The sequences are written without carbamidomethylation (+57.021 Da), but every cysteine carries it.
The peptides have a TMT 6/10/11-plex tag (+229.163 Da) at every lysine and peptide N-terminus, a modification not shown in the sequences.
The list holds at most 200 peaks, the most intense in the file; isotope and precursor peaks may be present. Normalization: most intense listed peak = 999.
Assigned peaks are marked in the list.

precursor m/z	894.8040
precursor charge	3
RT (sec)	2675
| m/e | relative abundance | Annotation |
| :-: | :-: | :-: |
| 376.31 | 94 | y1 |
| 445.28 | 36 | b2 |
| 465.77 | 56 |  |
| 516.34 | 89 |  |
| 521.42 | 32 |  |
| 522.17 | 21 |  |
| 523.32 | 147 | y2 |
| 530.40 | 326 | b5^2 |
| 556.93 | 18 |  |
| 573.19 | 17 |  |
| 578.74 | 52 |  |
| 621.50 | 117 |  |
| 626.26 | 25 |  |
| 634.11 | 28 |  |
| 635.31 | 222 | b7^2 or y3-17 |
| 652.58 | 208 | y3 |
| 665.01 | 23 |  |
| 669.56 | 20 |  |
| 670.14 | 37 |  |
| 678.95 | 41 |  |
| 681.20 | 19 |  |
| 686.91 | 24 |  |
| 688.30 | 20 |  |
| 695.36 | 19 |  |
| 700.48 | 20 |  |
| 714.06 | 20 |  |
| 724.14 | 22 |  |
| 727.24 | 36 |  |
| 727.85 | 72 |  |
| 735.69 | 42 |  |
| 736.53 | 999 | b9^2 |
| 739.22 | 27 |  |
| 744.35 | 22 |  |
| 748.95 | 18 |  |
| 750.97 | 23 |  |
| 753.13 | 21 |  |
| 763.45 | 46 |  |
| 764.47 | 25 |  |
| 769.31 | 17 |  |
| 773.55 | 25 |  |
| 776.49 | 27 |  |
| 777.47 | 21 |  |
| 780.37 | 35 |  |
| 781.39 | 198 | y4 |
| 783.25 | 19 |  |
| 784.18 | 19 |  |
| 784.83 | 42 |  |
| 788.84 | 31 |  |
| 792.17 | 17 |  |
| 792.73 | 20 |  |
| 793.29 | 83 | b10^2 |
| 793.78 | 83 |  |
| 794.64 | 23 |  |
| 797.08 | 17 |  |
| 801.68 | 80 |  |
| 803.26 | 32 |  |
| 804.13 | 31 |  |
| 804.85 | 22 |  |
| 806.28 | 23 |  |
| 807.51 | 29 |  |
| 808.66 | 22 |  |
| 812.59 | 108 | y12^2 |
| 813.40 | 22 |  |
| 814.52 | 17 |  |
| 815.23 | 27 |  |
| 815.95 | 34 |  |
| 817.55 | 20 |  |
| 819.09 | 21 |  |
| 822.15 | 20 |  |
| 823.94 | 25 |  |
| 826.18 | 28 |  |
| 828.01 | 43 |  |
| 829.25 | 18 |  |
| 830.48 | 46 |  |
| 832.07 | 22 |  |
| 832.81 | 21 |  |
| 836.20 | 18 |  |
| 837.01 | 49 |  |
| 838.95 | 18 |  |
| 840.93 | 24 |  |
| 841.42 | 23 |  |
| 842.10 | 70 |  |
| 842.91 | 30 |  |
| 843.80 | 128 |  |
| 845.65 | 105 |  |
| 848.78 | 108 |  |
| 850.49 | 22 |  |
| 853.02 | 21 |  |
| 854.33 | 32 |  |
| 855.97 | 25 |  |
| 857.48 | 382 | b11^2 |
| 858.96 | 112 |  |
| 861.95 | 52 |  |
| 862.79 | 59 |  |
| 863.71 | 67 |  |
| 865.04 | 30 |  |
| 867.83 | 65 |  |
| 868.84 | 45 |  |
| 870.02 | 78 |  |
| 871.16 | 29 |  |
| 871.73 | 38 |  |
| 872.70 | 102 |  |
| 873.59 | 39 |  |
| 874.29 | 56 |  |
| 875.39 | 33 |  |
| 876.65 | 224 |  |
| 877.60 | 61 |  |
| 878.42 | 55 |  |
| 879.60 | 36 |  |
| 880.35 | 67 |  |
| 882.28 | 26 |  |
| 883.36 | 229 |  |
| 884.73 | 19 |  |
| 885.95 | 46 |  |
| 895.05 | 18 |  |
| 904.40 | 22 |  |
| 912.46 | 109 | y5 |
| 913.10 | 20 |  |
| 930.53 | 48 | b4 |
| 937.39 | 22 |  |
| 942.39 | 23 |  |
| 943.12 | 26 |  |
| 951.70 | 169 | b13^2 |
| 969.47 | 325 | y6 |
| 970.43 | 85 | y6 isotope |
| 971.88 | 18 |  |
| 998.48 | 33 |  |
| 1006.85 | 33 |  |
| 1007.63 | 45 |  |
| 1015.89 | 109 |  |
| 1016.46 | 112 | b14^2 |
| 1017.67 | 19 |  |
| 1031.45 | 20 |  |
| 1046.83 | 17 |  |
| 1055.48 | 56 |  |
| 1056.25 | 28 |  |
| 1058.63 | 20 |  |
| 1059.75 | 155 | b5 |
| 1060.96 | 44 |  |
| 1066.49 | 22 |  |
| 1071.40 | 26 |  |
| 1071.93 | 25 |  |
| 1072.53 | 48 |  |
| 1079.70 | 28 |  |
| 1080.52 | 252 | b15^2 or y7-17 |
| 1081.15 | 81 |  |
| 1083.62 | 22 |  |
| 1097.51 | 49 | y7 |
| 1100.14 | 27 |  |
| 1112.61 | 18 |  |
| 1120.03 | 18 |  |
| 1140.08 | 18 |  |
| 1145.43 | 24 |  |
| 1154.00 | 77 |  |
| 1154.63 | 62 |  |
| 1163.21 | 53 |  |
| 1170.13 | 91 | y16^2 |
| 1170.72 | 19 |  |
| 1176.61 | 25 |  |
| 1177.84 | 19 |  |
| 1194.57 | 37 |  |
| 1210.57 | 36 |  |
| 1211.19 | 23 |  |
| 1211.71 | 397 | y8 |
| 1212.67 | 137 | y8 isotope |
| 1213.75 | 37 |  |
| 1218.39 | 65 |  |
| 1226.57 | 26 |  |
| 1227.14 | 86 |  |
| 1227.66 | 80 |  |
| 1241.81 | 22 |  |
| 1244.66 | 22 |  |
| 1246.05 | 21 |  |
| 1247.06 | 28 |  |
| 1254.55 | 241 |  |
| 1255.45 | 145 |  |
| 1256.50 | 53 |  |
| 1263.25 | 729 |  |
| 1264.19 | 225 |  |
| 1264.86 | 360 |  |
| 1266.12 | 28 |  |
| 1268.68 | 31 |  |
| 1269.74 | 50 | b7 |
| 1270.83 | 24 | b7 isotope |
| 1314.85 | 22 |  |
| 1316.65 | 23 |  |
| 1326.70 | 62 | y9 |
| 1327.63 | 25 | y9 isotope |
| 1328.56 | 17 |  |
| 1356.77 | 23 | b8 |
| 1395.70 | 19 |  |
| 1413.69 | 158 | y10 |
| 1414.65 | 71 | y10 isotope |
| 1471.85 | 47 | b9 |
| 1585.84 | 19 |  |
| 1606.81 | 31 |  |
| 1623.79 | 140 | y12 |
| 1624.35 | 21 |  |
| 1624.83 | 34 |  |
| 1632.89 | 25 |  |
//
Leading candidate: NTQKEPISDNQGMEEFK
Assignment confidence: 99%
Calculated monoisotopic mass: 2681.3939 Da
Bond coverage: 14 of 16
Organism: Mus musculus
Precursor neutral mass: 2681.390 Da

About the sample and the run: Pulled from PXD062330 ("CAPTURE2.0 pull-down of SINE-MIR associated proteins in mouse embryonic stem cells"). The sample derives from Mus musculus. Conditions of this sample: strain: embryonic stem cells; material: cells; extract: CAPTURE2.0 biotin pull-down (biotinylated dCas9 with MIR-targeting sgRNAs). Proteins were cut into peptides with trypsin. Tandem mass spectra were obtained on Orbitrap Eclipse by means of CID fragmentation. The fragment scans are low resolution (about ±0.5 m/z).